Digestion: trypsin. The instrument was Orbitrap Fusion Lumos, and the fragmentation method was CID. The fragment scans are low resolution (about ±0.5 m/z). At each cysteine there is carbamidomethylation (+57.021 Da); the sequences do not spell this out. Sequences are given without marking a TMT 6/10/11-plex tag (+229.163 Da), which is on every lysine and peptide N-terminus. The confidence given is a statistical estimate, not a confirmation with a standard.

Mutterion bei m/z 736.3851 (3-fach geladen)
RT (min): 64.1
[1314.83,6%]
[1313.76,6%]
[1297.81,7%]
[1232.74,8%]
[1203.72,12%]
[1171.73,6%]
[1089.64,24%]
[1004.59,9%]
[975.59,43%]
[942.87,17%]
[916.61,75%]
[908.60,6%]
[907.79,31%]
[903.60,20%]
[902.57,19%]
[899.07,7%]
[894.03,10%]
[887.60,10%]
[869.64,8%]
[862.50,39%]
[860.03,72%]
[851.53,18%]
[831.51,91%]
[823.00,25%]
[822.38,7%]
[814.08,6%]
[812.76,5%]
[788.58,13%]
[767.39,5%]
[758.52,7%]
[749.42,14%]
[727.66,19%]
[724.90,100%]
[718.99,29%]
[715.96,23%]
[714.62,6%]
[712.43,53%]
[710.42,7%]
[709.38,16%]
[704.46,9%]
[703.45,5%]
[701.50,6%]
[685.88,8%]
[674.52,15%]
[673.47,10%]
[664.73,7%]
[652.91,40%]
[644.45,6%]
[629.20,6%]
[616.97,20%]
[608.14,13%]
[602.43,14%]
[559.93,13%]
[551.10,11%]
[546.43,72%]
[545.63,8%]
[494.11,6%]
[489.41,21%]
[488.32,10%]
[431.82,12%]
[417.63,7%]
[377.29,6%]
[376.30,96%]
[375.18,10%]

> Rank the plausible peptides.
* GGEM[Oxidation]EILNNTDNQGIK: 0.99

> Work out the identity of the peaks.
y1+ at 376.30, y2+ at 489.41, y3+ at 546.43, y4+ at 674.52, y5+ at 788.58, y6+ at 903.60, y7+ at 1004.59, y8++ at 559.93, y9+ at 1232.74, y9++ at 616.97, y10++ at 673.47, b5+ at 749.42, b6+ at 862.50, b6++ at 431.82, b7+ at 975.59, b7++ at 488.32, b8+ at 1089.64, b8++ at 545.63, b9+ at 1203.72, b10++ at 652.91, b12++ at 767.39, b13++ at 831.51, b14++ at 860.03, b15++ at 916.61, y8-H2O++ at 551.10, y9-H2O++ at 608.14, b11-H2O++ at 701.50, b12-H2O++ at 758.52, b13-H2O++ at 822.38, b15-H2O++ at 907.79, b9++ or b4-H2O+ at 602.43, y1+ M+1 at 377.29

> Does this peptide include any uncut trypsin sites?
Missed cleavages: none.